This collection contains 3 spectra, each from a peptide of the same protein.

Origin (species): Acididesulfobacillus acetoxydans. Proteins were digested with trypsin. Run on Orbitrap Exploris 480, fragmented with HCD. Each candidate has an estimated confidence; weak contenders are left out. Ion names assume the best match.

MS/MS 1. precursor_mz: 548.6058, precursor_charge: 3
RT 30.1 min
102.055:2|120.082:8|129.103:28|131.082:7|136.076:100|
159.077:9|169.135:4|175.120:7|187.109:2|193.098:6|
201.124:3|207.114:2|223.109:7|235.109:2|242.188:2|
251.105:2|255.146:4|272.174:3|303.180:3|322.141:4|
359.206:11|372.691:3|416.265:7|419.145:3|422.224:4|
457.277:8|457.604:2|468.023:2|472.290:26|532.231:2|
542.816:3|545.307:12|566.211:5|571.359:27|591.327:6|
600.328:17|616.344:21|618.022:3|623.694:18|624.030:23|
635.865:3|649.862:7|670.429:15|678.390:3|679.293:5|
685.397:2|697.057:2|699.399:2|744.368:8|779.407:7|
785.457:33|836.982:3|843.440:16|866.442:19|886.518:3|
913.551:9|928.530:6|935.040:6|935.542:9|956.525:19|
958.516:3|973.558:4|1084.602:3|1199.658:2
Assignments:
m/z 102.055: imm E
m/z 120.082: imm F
m/z 136.076: imm Y
m/z 175.120: y1+
m/z 207.114: a2+
m/z 235.109: b2+
m/z 303.180: y2+
m/z 322.141: a3+
m/z 416.265: y3+
m/z 419.145: SDTD internal
m/z 545.307: y4+
m/z 566.211: b5+
m/z 616.344: y5+
m/z 679.293: b6+
m/z 779.407: y6+
m/z 866.442: y7+
Leading candidate: FSDTDLVSYAEIQR
Match confidence: confident, 99%
Apparently also in the isolation window: TGYPVFRDEVLKDVVLSPR (4+, m/z 548.31): b2+ 159.077, y2+ 272.174, y3+ 359.206, y4+ 472.290, y5+ 571.359, y6+ 670.429, y7+ 785.457, y8+ 913.551

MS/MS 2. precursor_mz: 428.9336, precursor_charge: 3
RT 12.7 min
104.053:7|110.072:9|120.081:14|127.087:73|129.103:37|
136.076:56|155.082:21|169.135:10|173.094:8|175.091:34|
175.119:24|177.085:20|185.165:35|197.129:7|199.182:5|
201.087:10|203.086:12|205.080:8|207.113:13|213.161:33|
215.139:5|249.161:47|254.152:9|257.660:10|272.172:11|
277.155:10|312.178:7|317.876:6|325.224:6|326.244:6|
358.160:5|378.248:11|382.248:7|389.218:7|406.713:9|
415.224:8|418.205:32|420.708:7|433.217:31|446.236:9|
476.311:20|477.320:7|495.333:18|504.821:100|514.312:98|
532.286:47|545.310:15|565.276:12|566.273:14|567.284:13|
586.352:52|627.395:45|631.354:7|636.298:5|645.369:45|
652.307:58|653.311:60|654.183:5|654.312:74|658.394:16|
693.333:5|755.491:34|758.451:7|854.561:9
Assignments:
m/z 136.076: imm Y
m/z 175.119: y1+
m/z 249.161: a2+
m/z 254.152: GPV internal
m/z 257.660: y5++
m/z 277.155: b2+
m/z 317.876: y9+++
m/z 325.224: PVK internal
m/z 378.248: y7++
m/z 382.248: GPVK internal
m/z 476.311: y9++
m/z 504.821: y10++
m/z 514.312: y5+
m/z 586.352: y11++
m/z 627.395: y6+
m/z 658.394: b6+
m/z 755.491: y7+
m/z 854.561: y8+
Leading candidate: IYGPVKLPGKGR
Match confidence: confident, 99%
Apparently also in the isolation window: VLIVGSGGR (2+, m/z 429.27): b2+ 213.161, b3+ 326.244, y5+ 433.217, y6+ 532.286, y7+ 645.369, y8+ 758.451

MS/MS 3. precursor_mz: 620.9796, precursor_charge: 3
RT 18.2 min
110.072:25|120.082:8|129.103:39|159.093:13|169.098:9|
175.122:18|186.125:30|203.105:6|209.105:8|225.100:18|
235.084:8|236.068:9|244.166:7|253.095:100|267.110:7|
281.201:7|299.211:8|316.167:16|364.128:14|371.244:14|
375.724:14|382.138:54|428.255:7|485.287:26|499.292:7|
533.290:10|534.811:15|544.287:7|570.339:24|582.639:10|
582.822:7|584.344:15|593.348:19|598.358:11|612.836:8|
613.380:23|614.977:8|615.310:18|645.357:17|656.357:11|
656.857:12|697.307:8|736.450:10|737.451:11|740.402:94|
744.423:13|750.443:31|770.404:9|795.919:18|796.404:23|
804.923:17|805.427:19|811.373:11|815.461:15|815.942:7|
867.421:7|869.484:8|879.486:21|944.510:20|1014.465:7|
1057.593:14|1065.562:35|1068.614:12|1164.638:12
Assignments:
m/z 110.072: imm H
m/z 120.082: imm F
m/z 159.093: imm W
m/z 169.098: PA internal
m/z 175.122: y1+
m/z 186.125: y3++
m/z 225.100: a2+
m/z 235.084: b2-H2O+
m/z 253.095: b2+
m/z 267.110: HE internal
m/z 316.167: PAF internal
m/z 364.128: b3-H2O+
m/z 371.244: y3+
m/z 375.724: y6++
m/z 382.138: b3+
m/z 485.287: y4+
m/z 533.290: y8++
m/z 582.639: y14+++
m/z 582.822: y9++
m/z 613.380: y5+
m/z 614.977: prec-H2O+++
m/z 615.310: prec-NH3+++
m/z 656.357: y10++
m/z 656.857: y10++ iso1
m/z 740.402: y12++
m/z 750.443: y6+
m/z 795.919: y13-H2O++
m/z 796.404: y13-NH3++
m/z 804.923: y13++
m/z 805.427: y13++ iso1
m/z 879.486: y7+
m/z 1065.562: y8+
m/z 1164.638: y9+
Leading candidate: DHEPAFVWEHKNPVR
Match confidence: confident, 99%
Apparently also in the isolation window: GKIEAVGGKVEVG (2+, m/z 621.86): b3+ 299.211, b4+ 428.255, b5+ 499.292, b6+ 598.358, y7+ 645.357, y10+ 944.510, y11+ 1057.593, b11+ 1068.614

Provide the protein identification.
Sulphite reductase, subunit A (DEACI_4025, A0A8S0WIA2).

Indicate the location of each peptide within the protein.
IYGPVKLPGKGR (23-34), FSDTDLVSYAEIQR (35-48), DHEPAFVWEHKNPVR (186-200).

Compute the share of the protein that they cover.
41/443 residues (9%).